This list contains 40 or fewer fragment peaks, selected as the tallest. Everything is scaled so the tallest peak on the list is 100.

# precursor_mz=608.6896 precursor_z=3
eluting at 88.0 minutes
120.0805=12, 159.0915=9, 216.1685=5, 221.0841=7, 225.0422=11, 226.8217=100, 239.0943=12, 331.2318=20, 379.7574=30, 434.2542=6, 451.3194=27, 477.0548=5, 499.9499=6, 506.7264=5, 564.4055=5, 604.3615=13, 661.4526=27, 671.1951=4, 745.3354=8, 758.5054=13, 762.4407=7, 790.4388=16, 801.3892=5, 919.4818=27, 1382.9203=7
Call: (+304.21)-ELGWEFPPLK(+304.21) [near certain, 99%]
Formula: C76[13C]14H136N14[15N]4O21 | Monoisotopic mass: 1823.0479 Da | Matched intensity: 55% | Protein match: Soluble lytic murein transglycosylase (Bd1285, Q6MNH0) | Position in protein: 471-480 | Organism: Bdellovibrio bacteriovorus | Precursor neutral mass: 1823.047 Da
Peak annotations:
120.0805=12 Imm-F, 159.0915=9 Imm-W, 216.1685=5 ?, 221.0841=7 ?, 225.0422=11 ?, 226.8217=100 ?, 239.0943=12 ?, 331.2318=20 y3(2+), 379.7574=30 y4(2+), 434.2542=6 b1, 451.3194=27 y1, 477.0548=5 ?, 499.9499=6 ?, 506.7264=5 ?, 564.4055=5 y2, 604.3615=13 b3, 661.4526=27 y3, 671.1951=4 ?, 745.3354=8 ?, 758.5054=13 y4, 762.4407=7 a4, 790.4388=16 b4, 801.3892=5 ?, 919.4818=27 b5, 1382.9203=7 ?

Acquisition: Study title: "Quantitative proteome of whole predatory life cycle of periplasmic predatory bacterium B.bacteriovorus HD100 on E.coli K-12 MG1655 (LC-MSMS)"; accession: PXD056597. Species of origin: Bdellovibrio bacteriovorus HD100. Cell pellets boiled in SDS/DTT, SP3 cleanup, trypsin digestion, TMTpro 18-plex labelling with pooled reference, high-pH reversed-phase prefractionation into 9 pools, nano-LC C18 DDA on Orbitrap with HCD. Digested with trypsin. The experiment used Orbitrap Fusion Lumos as its mass spectrometer.